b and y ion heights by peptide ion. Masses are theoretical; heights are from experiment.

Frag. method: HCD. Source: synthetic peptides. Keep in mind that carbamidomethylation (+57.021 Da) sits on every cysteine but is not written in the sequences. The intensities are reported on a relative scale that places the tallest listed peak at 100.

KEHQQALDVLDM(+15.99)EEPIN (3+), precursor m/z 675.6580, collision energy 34
	133.061 ; intensité 100 y1
	246.145 ; intensité 9 y2
	258.145 ; intensité 3 b2
	343.198 ; intensité 38 y3
	361.683 ; intensité 5 b6^2
	395.204 ; intensité 7 b3
	418.225 ; intensité 4 b7^2
	475.738 ; intensité 28 b8^2
	523.262 ; intensité 7 b4
	525.272 ; intensité 22 b9^2
	581.814 ; intensité 7 b10^2
	639.328 ; intensité 30 b11^2
	651.321 ; intensité 9 b5
	712.846 ; intensité 11 b12^2
	722.358 ; intensité 9 b6
	777.367 ; intensité 14 b13^2
	835.442 ; intensité 13 b7
	841.888 ; intensité 10 b14^2
	950.469 ; intensité 17 b8
	1049.537 ; intensité 15 b9
	1162.621 ; intensité 12 b10
	1277.648 ; intensité 7 b11

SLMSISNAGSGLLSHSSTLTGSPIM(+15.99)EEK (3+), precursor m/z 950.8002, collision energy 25
	147.113 ; intensité 3 y1
	201.123 ; intensité 54 b2
	332.164 ; intensité 16 b3
	333.162 ; intensité 3 y5^2
	405.198 ; intensité 3 y3
	419.196 ; intensité 23 b4
	532.280 ; intensité 7 b5
	552.233 ; intensité 3 y4
	619.312 ; intensité 6 b6
	698.337 ; intensité 4 y13^2
	733.355 ; intensité 4 b7
	762.370 ; intensité 15 y6
	766.867 ; intensité 5 y14^2
	804.392 ; intensité 9 b8
	810.383 ; intensité 5 y15^2
	815.399 ; intensité 5 b17^2
	849.402 ; intensité 7 y7
	861.413 ; intensité 3 b9
	866.925 ; intensité 9 y16^2
	906.424 ; intensité 19 y8
	922.465 ; intensité 4 b19^2
	923.467 ; intensité 7 y17^2
	951.977 ; intensité 30 y18^2
	995.494 ; intensité 9 y19^2
	1007.471 ; intensité 19 y9
	1024.004 ; intensité 42 y20^2
	1059.523 ; intensité 22 y21^2
	1116.544 ; intensité 28 y22^2
	1120.555 ; intensité 6 y10
	1160.060 ; intensité 100 y23^2
	1216.602 ; intensité 25 y24^2
	1221.603 ; intensité 4 y11
	1260.118 ; intensité 43 y25^2
	1308.635 ; intensité 4 y12
	1325.639 ; intensité 22 y26^2
	1395.667 ; intensité 5 y13

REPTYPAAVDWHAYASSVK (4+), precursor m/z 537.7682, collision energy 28
	147.113 ; intensité 16 y1
	242.629 ; intensité 2 b4^2
	246.181 ; intensité 3 y2
	286.151 ; intensité 4 b2
	372.687 ; intensité 7 b6^2
	420.245 ; intensité 2 y4
	431.725 ; intensité 8 y8^2
	484.251 ; intensité 65 b4
	491.282 ; intensité 4 y5
	501.253 ; intensité 87 y14^3
	524.764 ; intensité 26 y9^2
	555.607 ; intensité 3 y15^3
	582.278 ; intensité 18 y10^2
	631.812 ; intensité 16 y11^2
	647.315 ; intensité 100 b5
	654.346 ; intensité 11 y6
	667.330 ; intensité 43 y12^2
	702.849 ; intensité 41 y13^2
	725.383 ; intensité 20 y7
	751.375 ; intensité 68 y14^2
	815.405 ; intensité 5 b7
	862.442 ; intensité 9 y8
	886.442 ; intensité 3 b8
	1048.521 ; intensité 6 y9
	1163.548 ; intensité 7 y10

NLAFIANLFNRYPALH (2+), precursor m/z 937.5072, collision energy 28
	156.077 ; intensité 100 y1
	228.134 ; intensité 45 b2
	269.161 ; intensité 27 y2
	299.171 ; intensité 62 b3
	340.198 ; intensité 2 y3
	437.251 ; intensité 48 y4
	446.240 ; intensité 45 b4
	559.324 ; intensité 14 b5
	600.314 ; intensité 9 y5
	622.830 ; intensité 2 y10^2
	630.361 ; intensité 8 b6
	637.854 ; intensité 9 b11^2
	658.349 ; intensité 6 y11^2
	714.891 ; intensité 8 y12^2
	719.385 ; intensité 2 b12^2
	744.404 ; intensité 4 b7
	756.415 ; intensité 8 y6
	767.912 ; intensité 3 b13^2
	788.425 ; intensité 15 y13^2
	803.430 ; intensité 5 b14^2
	823.944 ; intensité 20 y14^2
	857.488 ; intensité 8 b8
	859.972 ; intensité 2 b15^2
	870.458 ; intensité 15 y7
	880.486 ; intensité 5 y15^2
	1004.556 ; intensité 2 b9
	1017.526 ; intensité 24 y8
	1118.599 ; intensité 1 b10
	1130.611 ; intensité 11 y9
	1244.653 ; intensité 22 y10
	1274.700 ; intensité 9 b11
	1315.691 ; intensité 39 y11
	1428.775 ; intensité 18 y12
	1437.764 ; intensité 19 b12
	1534.817 ; intensité 1 b13
	1575.843 ; intensité 10 y13
	1605.854 ; intensité 10 b14
	1646.880 ; intensité 4 y14
	1718.938 ; intensité 29 b15

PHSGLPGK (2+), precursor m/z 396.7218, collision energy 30
	147.113 ; intensité 97 y1
	204.134 ; intensité 23 y2
	235.119 ; intensité 75 b2
	301.187 ; intensité 100 y3
	322.151 ; intensité 4 b3
	348.195 ; intensité 79 y7^2
	414.271 ; intensité 4 y4
	471.293 ; intensité 5 y5
	492.257 ; intensité 28 b5
	558.325 ; intensité 54 y6
	695.383 ; intensité 18 y7

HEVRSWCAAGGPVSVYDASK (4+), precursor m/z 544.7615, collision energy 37
	147.113 ; intensité 20 y1
	234.145 ; intensité 15 y2
	267.109 ; intensité 9 b2
	305.182 ; intensité 16 y3
	319.145 ; intensité 3 b7^3
	420.209 ; intensité 14 y4
	478.214 ; intensité 26 b7^2
	498.902 ; intensité 3 b14^3
	513.732 ; intensité 32 b8^2
	549.251 ; intensité 22 b9^2
	577.762 ; intensité 36 b10^2
	583.272 ; intensité 42 y5
	606.272 ; intensité 100 b11^2
	654.799 ; intensité 3 b12^2
	682.341 ; intensité 12 y6
	691.324 ; intensité 3 y14^2
	769.373 ; intensité 33 y7
	795.390 ; intensité 3 b6
	868.441 ; intensité 4 y8
	955.420 ; intensité 3 b7
	1026.457 ; intensité 4 b8
	1211.537 ; intensité 7 b11

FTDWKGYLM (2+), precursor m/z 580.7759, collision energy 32
	150.058 ; intensité 100 y1
	249.123 ; intensité 40 b2
	263.142 ; intensité 26 y2
	364.150 ; intensité 21 b3
	550.230 ; intensité 7 b4
	611.322 ; intensité 40 y5
	678.325 ; intensité 4 b5
	797.401 ; intensité 38 y6
	898.409 ; intensité 34 b7
	912.428 ; intensité 54 y7
	1011.493 ; intensité 11 b8
	1013.476 ; intensité 27 y8

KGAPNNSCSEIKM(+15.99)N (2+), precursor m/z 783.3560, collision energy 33
	133.061 ; intensité 3 y1
	186.124 ; intensité 2 b2
	257.161 ; intensité 32 b3
	280.096 ; intensité 100 y2
	354.214 ; intensité 2 b4
	408.191 ; intensité 68 y3
	468.257 ; intensité 6 b5
	521.275 ; intensité 18 y4
	523.222 ; intensité 6 b10^2
	579.764 ; intensité 2 b11^2
	582.299 ; intensité 9 b6
	643.812 ; intensité 6 b12^2
	650.318 ; intensité 3 y5
	655.279 ; intensité 21 y11^2
	669.331 ; intensité 8 b7
	690.798 ; intensité 7 y12^2
	717.329 ; intensité 40 b13^2
	719.308 ; intensité 4 y13^2
	737.350 ; intensité 5 y6
	829.362 ; intensité 11 b8
	897.380 ; intensité 4 y7
	916.394 ; intensité 9 b9
	984.412 ; intensité 5 y8
	1045.437 ; intensité 64 b10
	1158.521 ; intensité 84 b11
	1212.498 ; intensité 2 y10
	1286.616 ; intensité 41 b12
	1309.551 ; intensité 10 y11

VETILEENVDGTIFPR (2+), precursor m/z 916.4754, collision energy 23
	175.119 ; intensité 5 y1
	229.118 ; intensité 13 b2
	272.172 ; intensité 67 y2
	330.166 ; intensité 32 b3
	419.240 ; intensité 78 y3
	443.250 ; intensité 28 b4
	532.324 ; intensité 14 y4
	556.334 ; intensité 24 b5
	633.372 ; intensité 11 y5
	685.377 ; intensité 18 b6
	690.393 ; intensité 32 y6
	695.354 ; intensité 8 y12^2
	751.896 ; intensité 6 y13^2
	802.420 ; intensité 16 y14^2
	805.420 ; intensité 69 y7
	814.419 ; intensité 14 b7
	904.489 ; intensité 27 y8
	928.462 ; intensité 13 b8
	1018.532 ; intensité 52 y9
	1027.531 ; intensité 27 b9
	1142.558 ; intensité 8 b10
	1147.574 ; intensité 74 y10
	1199.579 ; intensité 4 b11
	1276.617 ; intensité 100 y11
	1300.627 ; intensité 8 b12
	1389.701 ; intensité 90 y12
	1413.711 ; intensité 7 b13
	1502.785 ; intensité 13 y13
	1560.779 ; intensité 14 b14
	1603.833 ; intensité 11 y14

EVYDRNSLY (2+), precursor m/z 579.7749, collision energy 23
	182.081 ; intensité 100 y1
	229.118 ; intensité 28 b2
	295.165 ; intensité 15 y2
	382.197 ; intensité 2 y3
	432.696 ; intensité 12 b7^2
	465.719 ; intensité 13 y7^2
	489.238 ; intensité 11 b8^2
	652.341 ; intensité 6 y5
	663.310 ; intensité 2 b5
	767.368 ; intensité 19 y6
	777.353 ; intensité 4 b6
	864.385 ; intensité 32 b7
	930.432 ; intensité 98 y7
	977.469 ; intensité 52 b8
	1029.500 ; intensité 2 y8

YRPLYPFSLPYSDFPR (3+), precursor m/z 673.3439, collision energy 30
	175.119 ; intensité 2 y1
	272.172 ; intensité 3 y2
	320.172 ; intensité 2 b2
	347.190 ; intensité 1 b5^2
	395.716 ; intensité 7 b6^2
	417.224 ; intensité 1 b3
	419.240 ; intensité 13 y3
	441.211 ; intensité 41 y7^2
	469.250 ; intensité 3 b7^2
	497.753 ; intensité 2 y8^2
	512.766 ; intensité 7 b8^2
	530.309 ; intensité 4 b4
	534.267 ; intensité 3 y4
	569.308 ; intensité 3 b9^2
	617.835 ; intensité 1 b10^2
	621.299 ; intensité 19 y5
	693.372 ; intensité 36 b5
	784.362 ; intensité 18 y6
	881.415 ; intensité 100 y7
	937.493 ; intensité 7 b7
	994.499 ; intensité 5 y8
	1024.525 ; intensité 17 b8
	1081.531 ; intensité 9 y9
	1137.609 ; intensité 18 b9